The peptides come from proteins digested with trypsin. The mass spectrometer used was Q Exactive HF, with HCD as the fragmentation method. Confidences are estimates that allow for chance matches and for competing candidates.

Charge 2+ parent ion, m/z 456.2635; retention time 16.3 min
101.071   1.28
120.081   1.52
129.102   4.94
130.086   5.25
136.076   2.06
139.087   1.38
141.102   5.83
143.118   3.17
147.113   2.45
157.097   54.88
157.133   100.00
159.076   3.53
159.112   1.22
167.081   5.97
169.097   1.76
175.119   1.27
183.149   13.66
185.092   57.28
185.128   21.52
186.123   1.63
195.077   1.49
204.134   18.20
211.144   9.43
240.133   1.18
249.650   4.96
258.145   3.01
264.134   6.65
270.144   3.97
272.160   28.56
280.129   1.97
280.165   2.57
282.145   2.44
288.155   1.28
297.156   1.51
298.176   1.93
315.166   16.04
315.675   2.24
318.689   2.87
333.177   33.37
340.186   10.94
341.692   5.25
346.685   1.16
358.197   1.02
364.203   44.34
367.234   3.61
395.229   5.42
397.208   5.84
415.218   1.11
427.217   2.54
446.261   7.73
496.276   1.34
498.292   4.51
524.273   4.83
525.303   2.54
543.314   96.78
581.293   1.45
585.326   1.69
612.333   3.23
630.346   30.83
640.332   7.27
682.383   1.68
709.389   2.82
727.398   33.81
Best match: ALPSPIE(+57.02)K - 75%
Assignments:
| m/z | ion |
|---|---|
| 147.113 | y1 |
| 333.177 | y2 |
| 446.261 | y3 |
| 543.314 | y4 |
| 272.160 | y4++ |
| 630.346 | y5 |
| 315.675 | y5++ |
| 727.398 | y6 |
| 364.203 | y6++ |
| 185.128 | b2 |
| 129.102 | y1-H2O |
| 130.086 | y1-NH3 |
| 315.166 | y2-H2O |
| 525.303 | y4-H2O |
| 612.333 | y5-H2O |
| 709.389 | y6-H2O |
| 157.133 | a2 |
| 157.097 | int PS-CO |
| 167.081 | int PS-H2O |
| 183.149 | int LP-CO |
| 185.092 | int PS |
| 211.144 | int LP |
| 264.134 | int PSP-H2O |
| 280.165 | int LPS-H2O |
| 282.145 | int PSP |
| 298.176 | int LPS |
| 395.229 | int LPSP |
| 397.208 | int PIE(+57.02) |
| 581.293 | int PSPIE(+57.02) |